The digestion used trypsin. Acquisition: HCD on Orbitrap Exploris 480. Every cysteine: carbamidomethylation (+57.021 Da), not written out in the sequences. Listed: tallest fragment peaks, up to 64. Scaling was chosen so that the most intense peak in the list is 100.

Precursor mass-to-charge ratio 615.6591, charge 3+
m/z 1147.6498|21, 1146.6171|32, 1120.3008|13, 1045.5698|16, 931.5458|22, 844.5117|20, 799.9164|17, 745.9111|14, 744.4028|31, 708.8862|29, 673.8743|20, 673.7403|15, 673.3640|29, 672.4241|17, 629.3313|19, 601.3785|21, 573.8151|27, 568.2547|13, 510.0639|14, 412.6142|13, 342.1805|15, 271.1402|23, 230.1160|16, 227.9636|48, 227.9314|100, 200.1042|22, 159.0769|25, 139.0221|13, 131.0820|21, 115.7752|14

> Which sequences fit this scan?
SAAQAAAQTNSTAAGKQLR
Match confidence: 99%

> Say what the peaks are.
131.0820 [a2], 159.0769 [b2], 200.1042 [int AQ], 230.1160 [b3], 271.1402 [int AAQ], 342.1805 [int AAQA], 573.8151 [y11^2+], 601.3785 [y5], 629.3313 [y12-NH3^2+], 672.4241 [y6], 673.3640 [y13^2+], 708.8862 [y14^2+], 744.4028 [y15^2+], 799.9164 [y16-NH3^2+], 844.5117 [y8], 931.5458 [y9], 1045.5698 [y10], 1146.6171 [y11]

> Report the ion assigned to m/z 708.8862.
At m/z 708.8862 the ion is y14^2+, which denotes the last 14 residues (AAQTNSTAAGKQLR), charge 2+.

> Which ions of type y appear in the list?
y5, y6, y8, y9, y10, y11, y13, y14 and y15.